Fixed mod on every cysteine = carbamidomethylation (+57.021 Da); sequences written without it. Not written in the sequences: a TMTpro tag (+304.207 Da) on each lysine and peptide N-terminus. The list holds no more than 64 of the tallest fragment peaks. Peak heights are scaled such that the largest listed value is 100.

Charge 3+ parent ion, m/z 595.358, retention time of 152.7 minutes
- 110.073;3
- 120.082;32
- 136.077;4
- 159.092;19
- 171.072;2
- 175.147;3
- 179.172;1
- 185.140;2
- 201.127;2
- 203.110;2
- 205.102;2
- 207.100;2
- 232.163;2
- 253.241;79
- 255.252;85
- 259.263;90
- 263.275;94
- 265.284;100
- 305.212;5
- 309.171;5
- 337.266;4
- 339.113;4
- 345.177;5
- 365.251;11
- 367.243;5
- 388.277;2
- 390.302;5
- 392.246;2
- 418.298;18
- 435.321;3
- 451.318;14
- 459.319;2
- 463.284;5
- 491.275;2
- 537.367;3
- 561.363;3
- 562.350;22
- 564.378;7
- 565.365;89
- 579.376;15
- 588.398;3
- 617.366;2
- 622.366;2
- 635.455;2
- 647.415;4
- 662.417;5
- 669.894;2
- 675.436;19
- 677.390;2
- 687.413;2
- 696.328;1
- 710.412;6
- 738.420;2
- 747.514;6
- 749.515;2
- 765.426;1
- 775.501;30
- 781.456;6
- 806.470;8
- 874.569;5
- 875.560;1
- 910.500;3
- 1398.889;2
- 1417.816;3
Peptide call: LFPIVEAMQK
Confidence: high, 99%
Formula: C71[13C]14H140N14[15N]4O20S; Theoretical neutral mass: 1783.0563 Da; Explained intensity: 30%; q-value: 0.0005; Observed mass: 1783.052 Da; Residues the ladder does not order: none
Marked peaks: 120.082 is Imm-F, 305.212 is intact tag, 390.302 is a1, 418.298 is b1, 451.318 is y1, 537.367 is a2, 561.363 is y2-H2O, 562.350 is y2-NH3, 565.365 is b2, 579.376 is y2, 662.417 is b3, 710.412 is y3, 775.501 is b4, 781.456 is y4, 874.569 is b5, 910.500 is y5

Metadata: Sample organism: Cricetulus griseus. Sample details: run type: fraction series; strain: CHO-K1 GS; material: cells; extract: tryptic peptides, high pH reversed-phase fraction; fraction: fraction 4. Digestion was done with trypsin. Note that the instrument was timsTOF Pro.